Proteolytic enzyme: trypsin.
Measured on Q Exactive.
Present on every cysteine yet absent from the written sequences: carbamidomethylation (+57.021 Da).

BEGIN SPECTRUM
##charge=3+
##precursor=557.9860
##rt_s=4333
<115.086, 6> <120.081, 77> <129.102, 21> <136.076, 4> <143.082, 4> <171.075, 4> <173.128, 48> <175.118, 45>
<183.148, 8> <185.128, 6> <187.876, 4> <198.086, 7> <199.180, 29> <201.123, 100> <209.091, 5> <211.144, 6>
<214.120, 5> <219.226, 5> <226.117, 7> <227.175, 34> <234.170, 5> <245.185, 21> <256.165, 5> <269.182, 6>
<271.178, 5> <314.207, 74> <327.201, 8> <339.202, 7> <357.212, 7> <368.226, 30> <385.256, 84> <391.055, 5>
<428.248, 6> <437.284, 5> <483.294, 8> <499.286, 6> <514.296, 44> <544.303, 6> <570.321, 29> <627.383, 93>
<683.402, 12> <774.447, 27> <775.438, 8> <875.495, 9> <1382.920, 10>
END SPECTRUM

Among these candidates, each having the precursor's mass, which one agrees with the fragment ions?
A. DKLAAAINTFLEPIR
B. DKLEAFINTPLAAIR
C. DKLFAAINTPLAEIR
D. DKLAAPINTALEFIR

A - DKLAAAINTFLEPIR. Counting the matched b and y ions gives 11 for A, 3 for B, 2 for C and 5 for D.

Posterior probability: 99%
Peak identities: y5 at 627.383, y3 at 385.256, immonium F at 120.081, y1 at 175.118, y4 at 514.296, y3-NH3 at 368.226, b6 at 570.321, y6 at 774.447, b7 at 683.402, y7 at 875.495, int. LAAA at 327.201, int. PI-CO at 183.148, b3-H2O at 339.202, b3 at 357.212, b2-H2O at 226.117, int. PI at 211.144, int. AA-CO at 115.086, int. LA at 185.128, b5 at 499.286, b4 at 428.248, y2-NH3 at 271.178, int. LAA at 256.165, int. AA at 143.082